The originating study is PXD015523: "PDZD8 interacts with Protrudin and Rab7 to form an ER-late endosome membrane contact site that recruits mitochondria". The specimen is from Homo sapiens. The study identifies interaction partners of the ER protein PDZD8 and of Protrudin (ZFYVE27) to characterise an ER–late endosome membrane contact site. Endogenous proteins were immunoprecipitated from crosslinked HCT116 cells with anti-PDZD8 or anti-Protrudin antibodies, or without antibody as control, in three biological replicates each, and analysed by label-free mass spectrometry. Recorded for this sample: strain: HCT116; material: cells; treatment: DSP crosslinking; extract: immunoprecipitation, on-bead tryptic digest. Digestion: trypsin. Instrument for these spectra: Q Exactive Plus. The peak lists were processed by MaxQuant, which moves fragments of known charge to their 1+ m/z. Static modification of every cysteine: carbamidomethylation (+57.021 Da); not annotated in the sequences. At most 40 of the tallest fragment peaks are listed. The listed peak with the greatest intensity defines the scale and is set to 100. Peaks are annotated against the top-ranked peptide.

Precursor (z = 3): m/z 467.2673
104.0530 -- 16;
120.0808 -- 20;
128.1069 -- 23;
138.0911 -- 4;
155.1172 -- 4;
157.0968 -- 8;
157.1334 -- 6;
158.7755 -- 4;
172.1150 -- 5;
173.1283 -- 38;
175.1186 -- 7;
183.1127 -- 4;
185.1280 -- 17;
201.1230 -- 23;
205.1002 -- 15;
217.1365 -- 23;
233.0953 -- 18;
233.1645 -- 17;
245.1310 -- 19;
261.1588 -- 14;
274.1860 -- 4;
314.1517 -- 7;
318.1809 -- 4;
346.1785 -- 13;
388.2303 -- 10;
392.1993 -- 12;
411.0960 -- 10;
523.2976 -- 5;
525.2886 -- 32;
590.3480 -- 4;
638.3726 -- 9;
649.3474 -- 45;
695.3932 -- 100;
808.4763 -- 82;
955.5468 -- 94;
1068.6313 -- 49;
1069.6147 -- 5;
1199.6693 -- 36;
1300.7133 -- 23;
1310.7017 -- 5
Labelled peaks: 175.1186 y1+, 274.1860 y2+, 388.2303 y3+, 525.2886 y4+, 638.3726 y5+, 695.3932 y6+, 808.4763 y7+, 955.5468 y8+, 1068.6313 y9+, 1199.6693 y10+, 1300.7133 y11+, 201.1230 b2+, 183.1127 b2-H2O+, 314.1517 b3-H2O+, 173.1283 a2+, 205.1002 TM-CO internal, 217.1365 ML-CO internal, 233.0953 TM internal, 233.1645 LF-CO internal, 245.1310 ML internal, 261.1588 LF internal, 318.1809 FLG internal, 346.1785 TML internal, 392.1993 MLF internal, 104.0530 immonium M, 120.0808 immonium F
Peptide matches:
- VTMLFLGLHNVR (99%)
Mods: none; Chemical formula: C64H106N18O15S; Calculated monoisotopic mass: 1398.7806 Da; Mass error: -0.4 ppm; Backbone bonds with an ion: 11 of 11; Protein match: Aspartate--tRNA ligase, cytoplasmic (DARS1, P14868); Protein positions: 476-487; Observed mass: 1398.780 Da; Order not shown by the fragments: none